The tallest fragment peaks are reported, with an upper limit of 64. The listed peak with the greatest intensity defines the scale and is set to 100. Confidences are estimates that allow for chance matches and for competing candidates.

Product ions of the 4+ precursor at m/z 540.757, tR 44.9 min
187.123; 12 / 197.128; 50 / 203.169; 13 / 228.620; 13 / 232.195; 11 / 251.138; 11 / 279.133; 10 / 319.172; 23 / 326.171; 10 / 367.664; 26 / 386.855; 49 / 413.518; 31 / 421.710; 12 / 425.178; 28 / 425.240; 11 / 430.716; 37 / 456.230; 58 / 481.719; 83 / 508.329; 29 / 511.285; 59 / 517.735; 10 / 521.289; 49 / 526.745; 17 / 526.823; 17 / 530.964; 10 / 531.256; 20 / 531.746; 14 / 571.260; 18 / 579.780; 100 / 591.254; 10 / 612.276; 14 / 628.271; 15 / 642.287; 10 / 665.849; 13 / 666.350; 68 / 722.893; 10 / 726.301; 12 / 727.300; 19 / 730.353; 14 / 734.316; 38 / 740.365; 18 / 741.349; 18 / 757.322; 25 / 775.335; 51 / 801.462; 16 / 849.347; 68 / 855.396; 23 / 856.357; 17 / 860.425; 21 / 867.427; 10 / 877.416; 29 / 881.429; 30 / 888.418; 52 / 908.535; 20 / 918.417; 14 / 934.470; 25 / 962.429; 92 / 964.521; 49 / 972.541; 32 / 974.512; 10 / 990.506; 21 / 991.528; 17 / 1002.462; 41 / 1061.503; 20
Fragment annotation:
internal PV: 197.13
y4^2: 228.62
y3: 319.17
y6^2: 367.66
y10^3: 386.86
y7^2: 425.18
internal PVLD: 425.24
y4: 456.23
y8^2: 481.72
y9^2: 531.26
y5: 571.26
y10^2: 579.78
b5: 591.25
y6: 734.32
b7-18: 757.32
b7: 775.34
y7: 849.35
a8: 860.43
b8: 888.42
y8: 962.43
b9: 1002.46
y9: 1061.50
Leading candidate: FDDRGPSLNPVLDYDHGSR
Confidence: 99%
Close rivals: nothing close
Molecular formula: C93H138N28O32
Calculated monoisotopic mass: 2159.0032 Da
Bond coverage: 11 of 18
Protein match: Matrin-3 (MATR3, P43243)
Position in protein: 189-207
Organism: Homo sapiens
Precursor neutral mass: 2158.999 Da

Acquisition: The sample analysed here came from Homo sapiens. The sample: strain: BT-474; material: cultured breast cancer cells; extract: full proteome, hydrophilic strong anion exchange fractionation; fraction: 18. Fragmentation by HCD.